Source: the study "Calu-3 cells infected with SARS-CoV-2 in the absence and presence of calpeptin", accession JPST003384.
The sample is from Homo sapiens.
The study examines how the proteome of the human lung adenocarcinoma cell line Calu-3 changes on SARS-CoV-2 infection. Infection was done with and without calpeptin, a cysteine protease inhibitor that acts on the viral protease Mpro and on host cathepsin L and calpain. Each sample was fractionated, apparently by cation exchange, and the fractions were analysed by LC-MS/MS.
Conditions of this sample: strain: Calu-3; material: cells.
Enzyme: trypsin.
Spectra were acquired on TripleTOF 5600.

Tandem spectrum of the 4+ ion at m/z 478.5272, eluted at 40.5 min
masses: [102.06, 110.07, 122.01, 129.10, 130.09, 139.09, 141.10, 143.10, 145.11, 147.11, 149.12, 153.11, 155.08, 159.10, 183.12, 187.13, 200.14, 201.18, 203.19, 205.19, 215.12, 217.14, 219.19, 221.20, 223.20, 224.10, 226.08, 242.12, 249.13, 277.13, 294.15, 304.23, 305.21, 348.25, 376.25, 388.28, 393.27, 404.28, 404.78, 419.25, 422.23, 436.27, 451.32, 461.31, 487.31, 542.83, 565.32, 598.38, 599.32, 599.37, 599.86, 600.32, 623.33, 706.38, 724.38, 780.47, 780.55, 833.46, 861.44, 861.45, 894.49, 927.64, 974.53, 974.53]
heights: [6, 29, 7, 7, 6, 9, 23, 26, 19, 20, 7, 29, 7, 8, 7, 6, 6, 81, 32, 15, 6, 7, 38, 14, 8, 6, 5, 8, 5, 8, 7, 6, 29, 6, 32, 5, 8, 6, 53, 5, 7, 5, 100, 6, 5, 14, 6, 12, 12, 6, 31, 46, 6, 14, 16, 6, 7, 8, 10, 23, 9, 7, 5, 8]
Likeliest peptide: (itraq8)-AK(itraq8)FENLC(mmts)K(itraq8), probability 99%
Mods: an iTRAQ 8-plex tag on the N-terminus, an iTRAQ 8-plex tag on K2, methylthio (MMTS) blocking on C7 and an iTRAQ 8-plex tag on K8
Mass error: -4.6 ppm
Share of listed intensity explained: 33%
Bond coverage: 6 of 7
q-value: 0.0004
Neutral mass: 1910.080 Da
Peak annotations: [(451.32, "y(1)+"), (600.32, "y(2)+"), (376.25, "b(1)+"), (404.78, "b(2)++"), (542.83, "b(4)++"), (599.86, "b(5)++"), (348.25, "a(1)+"), (780.55, "a(2)+"), (102.06, "Imm-E"), (305.21, "whole tag")]